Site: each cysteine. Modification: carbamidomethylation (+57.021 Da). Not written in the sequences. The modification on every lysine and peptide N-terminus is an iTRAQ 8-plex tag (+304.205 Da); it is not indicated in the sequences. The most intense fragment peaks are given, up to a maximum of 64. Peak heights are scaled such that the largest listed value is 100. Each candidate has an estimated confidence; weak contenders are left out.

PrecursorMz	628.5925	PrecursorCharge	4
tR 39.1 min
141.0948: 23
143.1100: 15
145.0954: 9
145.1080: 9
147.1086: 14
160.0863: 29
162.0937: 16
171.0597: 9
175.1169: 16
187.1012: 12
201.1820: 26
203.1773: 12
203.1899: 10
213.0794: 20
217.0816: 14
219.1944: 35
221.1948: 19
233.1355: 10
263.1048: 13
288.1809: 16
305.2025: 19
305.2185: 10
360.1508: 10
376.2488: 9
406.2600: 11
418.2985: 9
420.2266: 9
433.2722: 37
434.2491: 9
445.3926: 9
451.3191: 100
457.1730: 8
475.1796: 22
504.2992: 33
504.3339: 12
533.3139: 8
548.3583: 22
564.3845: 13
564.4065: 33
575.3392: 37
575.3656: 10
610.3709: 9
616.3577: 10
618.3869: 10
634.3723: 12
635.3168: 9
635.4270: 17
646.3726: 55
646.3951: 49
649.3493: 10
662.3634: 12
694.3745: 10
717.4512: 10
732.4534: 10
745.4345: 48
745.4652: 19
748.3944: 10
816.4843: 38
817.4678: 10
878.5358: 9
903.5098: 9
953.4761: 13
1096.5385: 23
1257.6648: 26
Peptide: QAAAVALTDEPDFDGAALK - almost certain
Mods: only the fixed ones | Protein match: Something about silencing protein 10 (Utp3, Q9JI13) | Position in protein: 349-367 | Observed mass: 2510.341 Da
Annotated peaks: 433.2722 (b1), 451.3191 (y1), 475.1796 (internal-PDFD), 504.2992 (b2), 564.4065 (y2), 575.3392 (b3), 618.3869 (a4), 635.4270 (y3), 646.3726 (b4), 717.4512 (a5), 745.4652 (b5), 816.4843 (b6), 878.5358 (y6), 1257.6648 (b10-17)

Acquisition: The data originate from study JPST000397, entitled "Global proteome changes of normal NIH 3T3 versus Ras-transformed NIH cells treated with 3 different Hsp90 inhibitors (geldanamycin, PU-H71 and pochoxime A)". This one is from Mus musculus. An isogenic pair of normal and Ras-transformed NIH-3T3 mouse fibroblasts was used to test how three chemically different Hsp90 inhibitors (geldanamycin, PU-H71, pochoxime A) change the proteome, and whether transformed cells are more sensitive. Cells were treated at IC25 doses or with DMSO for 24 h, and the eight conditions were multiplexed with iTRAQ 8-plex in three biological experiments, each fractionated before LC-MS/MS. Experimental condition: material: cultured fibroblast cells; time: 24 h treatment; medium: DMEM with 10% fetal bovine serum; mixed in run: normal NIH-3T3 and Ras-transformed NIH-3T3 cells treated with vehicle (DMSO), geldanamycin, PU-H71 or pochoxime A. Proteins were cut into peptides with trypsin. Note that the instrument was TripleTOF 5600.